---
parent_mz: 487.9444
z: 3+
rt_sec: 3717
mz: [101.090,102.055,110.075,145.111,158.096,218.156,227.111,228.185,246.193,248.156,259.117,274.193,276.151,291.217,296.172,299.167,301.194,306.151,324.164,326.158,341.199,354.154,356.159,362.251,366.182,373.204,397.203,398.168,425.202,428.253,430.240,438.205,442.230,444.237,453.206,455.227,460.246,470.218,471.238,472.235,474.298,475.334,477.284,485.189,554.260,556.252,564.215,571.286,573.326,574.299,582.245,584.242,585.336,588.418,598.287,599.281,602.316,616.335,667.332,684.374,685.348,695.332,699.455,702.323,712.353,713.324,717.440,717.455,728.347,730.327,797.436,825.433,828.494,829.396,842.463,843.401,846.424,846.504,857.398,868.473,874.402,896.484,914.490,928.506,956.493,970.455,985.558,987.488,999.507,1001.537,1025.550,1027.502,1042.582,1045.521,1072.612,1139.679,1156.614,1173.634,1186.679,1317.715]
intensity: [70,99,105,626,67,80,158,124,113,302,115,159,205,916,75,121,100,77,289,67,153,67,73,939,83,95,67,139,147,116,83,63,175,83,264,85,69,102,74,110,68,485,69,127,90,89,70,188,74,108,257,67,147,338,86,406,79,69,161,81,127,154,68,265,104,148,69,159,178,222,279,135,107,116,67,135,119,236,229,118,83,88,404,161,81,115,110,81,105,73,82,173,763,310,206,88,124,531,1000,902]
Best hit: (itraq4)-MPSREELLAK(itraq4), 0.99
Mods: an iTRAQ 4-plex tag on the N-terminus and an iTRAQ 4-plex tag on K10; Molecular formula: C58[13C]6H112N16[15N]2O18S; Calculated mass: 1460.8265 Da; Mass error: -10.3 ppm; Cleavages seen: 8 of 9; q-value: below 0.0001; Measured neutral mass: 1460.811 Da; Stretches of unproven order: S3-R4
Fragment assignments: imm E (102.055), whole tag (145.111), a_1 (248.156), y_1-17 (274.193), b_1 (276.151), y_1 (291.217), y_2 (362.251), b_2 (373.204), b_3-18 (442.230), y_3 (475.334), y_9-17^2 (585.336), y_4 (588.418), internal-PSREE (599.281), b_4 (616.335), y_5-18 (699.455), y_5 (717.455), b_5-17 (728.347), y_6-18 (828.494), y_6 (846.504), b_6-17 (857.398), b_7 (987.488), y_8-17 (1072.612), y_9 (1186.679)

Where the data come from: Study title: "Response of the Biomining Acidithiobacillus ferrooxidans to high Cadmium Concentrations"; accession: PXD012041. The sample material stems from Acidithiobacillus ferrooxidans ATCC 53993. Sample details: strain: ATCC 53993; material: cells; itraq mix: control (114), adapted to 100 mM CdSO4 (115), 60 min shock in 75 mM CdSO4 (116). The proteins were cleaved with trypsin. Note that the instrument was TripleTOF 5600.